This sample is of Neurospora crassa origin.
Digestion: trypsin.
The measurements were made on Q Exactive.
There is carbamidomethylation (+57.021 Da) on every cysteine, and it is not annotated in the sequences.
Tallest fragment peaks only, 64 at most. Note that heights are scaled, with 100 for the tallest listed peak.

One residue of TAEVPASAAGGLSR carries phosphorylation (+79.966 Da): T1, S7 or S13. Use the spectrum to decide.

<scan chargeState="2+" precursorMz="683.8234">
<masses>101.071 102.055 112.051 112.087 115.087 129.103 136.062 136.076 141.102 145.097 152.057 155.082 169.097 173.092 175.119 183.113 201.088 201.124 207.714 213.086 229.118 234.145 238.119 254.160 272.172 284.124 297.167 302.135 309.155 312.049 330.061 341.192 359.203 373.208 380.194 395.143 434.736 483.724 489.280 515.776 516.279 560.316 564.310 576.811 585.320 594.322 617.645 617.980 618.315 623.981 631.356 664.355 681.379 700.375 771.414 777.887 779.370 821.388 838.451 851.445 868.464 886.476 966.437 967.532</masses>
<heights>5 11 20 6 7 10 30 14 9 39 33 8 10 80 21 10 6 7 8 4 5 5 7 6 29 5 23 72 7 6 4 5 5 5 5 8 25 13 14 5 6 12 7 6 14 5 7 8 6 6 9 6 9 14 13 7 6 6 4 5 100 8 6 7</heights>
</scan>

Answer: S7 (TAEVPAS[Phospho]AAGGLSR). The site that agrees with b2 at 173.092, b3 at 302.135 and y10 2+ at 483.724 is S7 and not T1. The signal assigned to y5 at 489.280, y6 at 560.316 and y7 at 631.356 is compatible with S7 and not with S13.

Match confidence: near certain
What each peak is:
- 175.119: y1
- 489.280: y5
- 560.316: y6
- 631.356: y7
- 966.437: y10
- 483.724: y10 2+
- 173.092: b2
- 302.135: b3
- 700.375: y8-H3PO4
- 771.414: y9-H3PO4
- 868.464: y10-H3PO4
- 434.736: y10-H3PO4 2+
- 967.532: y11-H3PO4
- 155.082: b2-H2O
- 284.124: b3-H2O
- 145.097: a2
- 141.102: internal PA-CO
- 169.097: internal PA
- 183.113: internal LS-H2O
- 201.088: internal AE
- 201.124: internal LS
- 229.118: internal EV
- 102.055: imm(E)
- 112.087: imm(R-NH3)